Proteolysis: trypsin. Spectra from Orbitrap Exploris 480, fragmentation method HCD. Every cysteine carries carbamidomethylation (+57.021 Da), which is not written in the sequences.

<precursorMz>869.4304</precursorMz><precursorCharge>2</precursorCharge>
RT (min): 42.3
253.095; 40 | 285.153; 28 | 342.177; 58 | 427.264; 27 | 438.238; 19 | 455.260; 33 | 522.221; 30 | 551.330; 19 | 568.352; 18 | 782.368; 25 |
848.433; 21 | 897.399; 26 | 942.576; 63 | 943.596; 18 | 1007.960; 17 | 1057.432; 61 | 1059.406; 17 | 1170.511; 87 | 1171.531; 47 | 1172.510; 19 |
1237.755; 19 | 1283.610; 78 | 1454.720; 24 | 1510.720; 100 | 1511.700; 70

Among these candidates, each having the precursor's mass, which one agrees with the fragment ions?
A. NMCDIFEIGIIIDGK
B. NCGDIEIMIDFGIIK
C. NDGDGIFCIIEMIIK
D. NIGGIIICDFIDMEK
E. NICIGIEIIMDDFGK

D fits best. In terms of matched b and y ions, the counts are 0 for A, 0 for B, 0 for C, 11 for D and 1 for E.

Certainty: very strong
Annotated peaks: 1510.720 y(13), 1170.511 y(9), 1283.610 y(10), 1057.432 y(8), 342.177 b(4), 455.260 b(5), 522.221 y(4), 285.153 b(3), 427.264 a(5), 897.399 y(7), 782.368 y(6), 438.238 b(5)-NH3, 568.352 b(6)